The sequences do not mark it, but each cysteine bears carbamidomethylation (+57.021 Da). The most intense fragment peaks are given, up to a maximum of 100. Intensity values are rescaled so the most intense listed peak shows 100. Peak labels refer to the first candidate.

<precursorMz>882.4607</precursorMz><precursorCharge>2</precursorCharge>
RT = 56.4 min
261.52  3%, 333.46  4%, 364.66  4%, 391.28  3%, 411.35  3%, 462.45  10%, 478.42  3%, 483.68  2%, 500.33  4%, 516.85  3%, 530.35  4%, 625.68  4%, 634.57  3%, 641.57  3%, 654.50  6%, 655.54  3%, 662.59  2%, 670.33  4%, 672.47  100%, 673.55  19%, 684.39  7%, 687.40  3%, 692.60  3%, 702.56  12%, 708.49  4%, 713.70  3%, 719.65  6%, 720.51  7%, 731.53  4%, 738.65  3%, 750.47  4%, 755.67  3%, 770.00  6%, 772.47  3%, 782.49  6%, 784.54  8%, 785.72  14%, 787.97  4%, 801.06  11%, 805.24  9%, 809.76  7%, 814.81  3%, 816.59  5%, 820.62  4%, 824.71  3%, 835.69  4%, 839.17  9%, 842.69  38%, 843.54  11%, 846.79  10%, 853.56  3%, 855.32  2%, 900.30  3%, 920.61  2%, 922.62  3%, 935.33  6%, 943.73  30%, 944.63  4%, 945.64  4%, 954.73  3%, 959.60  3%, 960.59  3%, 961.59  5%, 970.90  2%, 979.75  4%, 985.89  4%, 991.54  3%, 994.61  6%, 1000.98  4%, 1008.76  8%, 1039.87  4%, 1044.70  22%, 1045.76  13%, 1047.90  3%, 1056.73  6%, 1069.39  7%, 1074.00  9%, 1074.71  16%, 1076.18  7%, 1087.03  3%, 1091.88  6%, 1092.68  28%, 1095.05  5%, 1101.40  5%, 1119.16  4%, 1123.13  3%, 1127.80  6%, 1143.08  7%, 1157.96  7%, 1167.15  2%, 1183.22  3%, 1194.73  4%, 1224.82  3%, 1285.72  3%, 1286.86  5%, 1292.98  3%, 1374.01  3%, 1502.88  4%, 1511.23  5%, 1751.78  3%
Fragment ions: 672.47 is y6, 842.69 is y8, 943.73 is y9, 1092.68 is b11, 1044.70 is y10, 673.55 is y6 13C, 1074.71 is b11-H2O, 785.72 is y7, 1045.76 is y10 13C, 702.56 is b7-H2O, 843.54 is y8 13C, 462.45 is y4, 1157.96 is y11, 720.51 is b7, 654.50 is y6-H2O, 1286.86 is y12, 961.59 is b10-H2O, 979.75 is b10, 1502.88 is b15, 944.63 is y9 13C, 692.60 is a7, 922.62 is b9, 478.42 is b5, 824.71 is y8-H2O
Peptide matches:
- ATFASQ[Deamidated]ITTGIPIAESR	98%
PTMs: deamidation on Q6; Formula: C77H126N20O27; Intensity explained: 52%; Bond coverage: 9 of 16; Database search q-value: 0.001; Source protein: Period circadian protein (per, P07663); Species: Drosophila melanogaster; Neutral mass: 1762.907 Da

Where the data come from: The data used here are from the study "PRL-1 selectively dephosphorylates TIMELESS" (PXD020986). The sample derives from Drosophila melanogaster. The sample: strain: S2; material: cells, immunoprecipitated gel band. Enzymatic digestion was performed using trypsin. Tandem mass spectra were obtained on LTQ Orbitrap Elite by means of CID fragmentation. Fragment masses are of low resolution, good to about 0.5 m/z.